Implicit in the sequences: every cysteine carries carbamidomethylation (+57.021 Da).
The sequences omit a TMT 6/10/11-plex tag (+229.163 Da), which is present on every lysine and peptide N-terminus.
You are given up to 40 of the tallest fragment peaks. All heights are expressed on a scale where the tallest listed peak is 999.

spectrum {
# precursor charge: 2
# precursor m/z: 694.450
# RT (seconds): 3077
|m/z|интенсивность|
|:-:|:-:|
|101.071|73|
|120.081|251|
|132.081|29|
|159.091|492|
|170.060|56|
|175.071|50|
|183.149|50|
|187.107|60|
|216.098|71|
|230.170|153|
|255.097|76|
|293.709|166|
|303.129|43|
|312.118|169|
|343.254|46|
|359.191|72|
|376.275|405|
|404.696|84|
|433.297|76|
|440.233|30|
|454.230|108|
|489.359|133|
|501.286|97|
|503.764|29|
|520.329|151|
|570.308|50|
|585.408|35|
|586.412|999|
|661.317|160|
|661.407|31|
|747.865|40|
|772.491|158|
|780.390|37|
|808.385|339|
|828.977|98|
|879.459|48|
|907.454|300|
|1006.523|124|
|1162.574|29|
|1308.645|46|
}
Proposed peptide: LASLLGEVK
How sure: 0.90
Modified residues: only the fixed ones | Chemical formula: C58[13C]8H116N12[15N]2O17 | Monoisotopic mass: 1386.8852 Da | Backbone bonds with an ion: 3 of 8 | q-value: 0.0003 | Protein: Indolepyruvate oxidoreductase subunit IorA (iorA, A0ABX6NCR0) | Protein's organism: Oceanidesulfovibrio marinus | Order not fixed by the main ion series: A2-L5, G6-V8
Assigned peaks: y1 = 376.275 | tag ion = 230.170 | b1 = 343.254 | y4 = 661.407
Looks chimeric with: GVDCFVVSSQWPLK [z=3] - y2 = 489.359 | b3 = 501.286 | y3 = 586.412 | b4 = 661.317 | y4 = 772.491 | b5 = 808.385 | b6 = 907.454 | b7 = 1006.523 | b10 = 1308.645

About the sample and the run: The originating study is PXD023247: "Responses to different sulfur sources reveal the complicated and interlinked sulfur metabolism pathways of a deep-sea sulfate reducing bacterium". The biological material was derived from Oceanidesulfovibrio marinus. Recorded for this sample: run type: fraction series; strain: CS1; material: cells. The protease here was trypsin. Acquisition details: instrument Q Exactive Plus, fragmentation HCD.